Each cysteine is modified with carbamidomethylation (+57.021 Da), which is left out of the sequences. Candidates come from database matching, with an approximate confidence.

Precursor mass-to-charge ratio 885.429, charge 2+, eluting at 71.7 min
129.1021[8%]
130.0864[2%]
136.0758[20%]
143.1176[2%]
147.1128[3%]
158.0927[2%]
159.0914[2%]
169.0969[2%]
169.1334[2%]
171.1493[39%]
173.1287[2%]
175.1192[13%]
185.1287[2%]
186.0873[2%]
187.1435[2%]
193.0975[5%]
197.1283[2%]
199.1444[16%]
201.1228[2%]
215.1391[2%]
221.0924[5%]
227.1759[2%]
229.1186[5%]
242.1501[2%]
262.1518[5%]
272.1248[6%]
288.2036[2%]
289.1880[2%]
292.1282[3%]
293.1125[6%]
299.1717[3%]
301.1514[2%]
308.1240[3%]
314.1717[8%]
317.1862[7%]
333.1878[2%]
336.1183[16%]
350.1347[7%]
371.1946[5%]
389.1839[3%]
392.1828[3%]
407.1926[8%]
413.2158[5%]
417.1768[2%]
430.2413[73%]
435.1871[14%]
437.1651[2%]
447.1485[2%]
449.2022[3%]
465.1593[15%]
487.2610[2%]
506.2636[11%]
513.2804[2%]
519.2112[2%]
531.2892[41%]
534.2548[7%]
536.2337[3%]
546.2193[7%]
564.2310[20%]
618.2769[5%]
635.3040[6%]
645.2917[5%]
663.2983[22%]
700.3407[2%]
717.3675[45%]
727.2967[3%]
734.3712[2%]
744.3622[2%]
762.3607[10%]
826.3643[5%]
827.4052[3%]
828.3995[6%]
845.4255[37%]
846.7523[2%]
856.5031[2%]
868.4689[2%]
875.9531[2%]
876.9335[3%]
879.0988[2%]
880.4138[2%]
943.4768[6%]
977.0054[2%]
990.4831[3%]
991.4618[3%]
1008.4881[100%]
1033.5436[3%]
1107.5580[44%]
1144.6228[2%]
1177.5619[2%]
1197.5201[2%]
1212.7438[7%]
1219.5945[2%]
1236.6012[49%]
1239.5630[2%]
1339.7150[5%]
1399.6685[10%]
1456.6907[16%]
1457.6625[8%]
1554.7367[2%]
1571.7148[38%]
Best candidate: VVDGYEVYQWTPASR - 0.99
Chemical formula: C81H116N20O25
Theoretical neutral mass: 1768.8420 Da
Explained intensity: 81%
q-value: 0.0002
Measured neutral mass: 1768.843 Da
Residues whose order the peaks leave open: none
Explained peaks:
136.0758	imm Y
158.0927	y1-NH3
159.0914	imm W
169.0969	int(PA)
171.1493	a2
175.1192	y1
193.0975	int(GY-CO)
199.1444	b2
201.1228	int(EV-CO)
221.0924	int(GY)
229.1186	int(EV)
262.1518	y2
272.1248	int(VDG)
292.1282	int(YQ)
293.1125	int(YE)
314.1717	b3
333.1878	y3
336.1183	int(DGY)
350.1347	int(GYE)
371.1946	b4
392.1828	int(YEV)
413.2158	y4-NH3
430.2413	y4
435.1871	int(VDGY)
449.2022	int(GYEV)
465.1593	int(DGYE)
506.2636	a5
513.2804	y5-H2O
531.2892	y5
534.2548	b5
635.3040	a6
645.2917	b6-H2O
663.2983	b6
700.3407	y11^2
717.3675	y6
734.3712	a7
744.3622	b7-H2O
762.3607	b7
828.3995	y7-NH3
845.4255	y7
990.4831	y8-H2O
991.4618	y8-NH3
1008.4881	y8
1107.5580	y9
1236.6012	y10
1239.5630	b10
1399.6685	y11
1456.6907	y12
1571.7148	y13

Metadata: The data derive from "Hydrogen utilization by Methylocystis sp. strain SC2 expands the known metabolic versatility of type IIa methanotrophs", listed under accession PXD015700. Taxonomy: Methylocystis hydrogenophila. Enzymatic digestion was performed using trypsin. MS used: Q Exactive.